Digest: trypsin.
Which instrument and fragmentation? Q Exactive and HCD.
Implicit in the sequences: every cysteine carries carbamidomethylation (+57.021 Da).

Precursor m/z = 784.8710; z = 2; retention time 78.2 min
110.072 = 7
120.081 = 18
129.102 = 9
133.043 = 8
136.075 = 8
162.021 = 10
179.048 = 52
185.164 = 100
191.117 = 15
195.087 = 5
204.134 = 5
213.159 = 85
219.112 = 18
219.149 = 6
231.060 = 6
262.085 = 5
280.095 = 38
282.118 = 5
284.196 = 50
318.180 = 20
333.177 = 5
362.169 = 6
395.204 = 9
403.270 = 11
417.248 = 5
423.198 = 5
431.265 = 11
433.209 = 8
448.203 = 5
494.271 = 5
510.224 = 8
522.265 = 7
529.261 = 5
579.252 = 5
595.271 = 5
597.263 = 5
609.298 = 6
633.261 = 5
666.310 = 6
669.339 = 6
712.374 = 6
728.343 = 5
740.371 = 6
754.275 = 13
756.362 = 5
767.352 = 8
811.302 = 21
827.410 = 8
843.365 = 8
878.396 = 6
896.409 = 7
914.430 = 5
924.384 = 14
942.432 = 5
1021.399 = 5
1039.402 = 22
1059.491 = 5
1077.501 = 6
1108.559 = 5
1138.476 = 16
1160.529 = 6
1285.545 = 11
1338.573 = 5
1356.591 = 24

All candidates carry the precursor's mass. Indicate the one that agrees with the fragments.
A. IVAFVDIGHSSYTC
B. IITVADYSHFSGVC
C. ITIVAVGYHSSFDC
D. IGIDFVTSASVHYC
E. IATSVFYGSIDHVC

Answer: A
b and y ions matched in the spectrum: 12 for A, 2 for B, 2 for C, 5 for D and 2 for E.

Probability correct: 99%
Matched peaks: 110.072 = imm(H) | 120.081 = imm(F) | 133.043 = imm(C(cam)) | 136.075 = imm(Y) | 179.048 = y_1 | 185.164 = a_2 | 191.117 = int. AF-CO | 195.087 = int. GH | 213.159 = b_2 | 219.112 = int. AF | 262.085 = y_2-H2O | 280.095 = y_2 | 282.118 = int. GHS | 284.196 = b_3 | 318.180 = int. VAF | 362.169 = int. FVD | 395.204 = int. IGHS | 403.270 = a_4 | 417.248 = int. VAFV | 423.198 = int. DIGH | 431.265 = b_4 | 433.209 = int. AFVD | 754.275 = y_6 | 811.302 = y_7 | 924.384 = y_8 | 1021.399 = y_9-H2O | 1039.402 = y_9 | 1138.476 = y_10 | 1285.545 = y_11 | 1338.573 = y_12-H2O | 1356.591 = y_12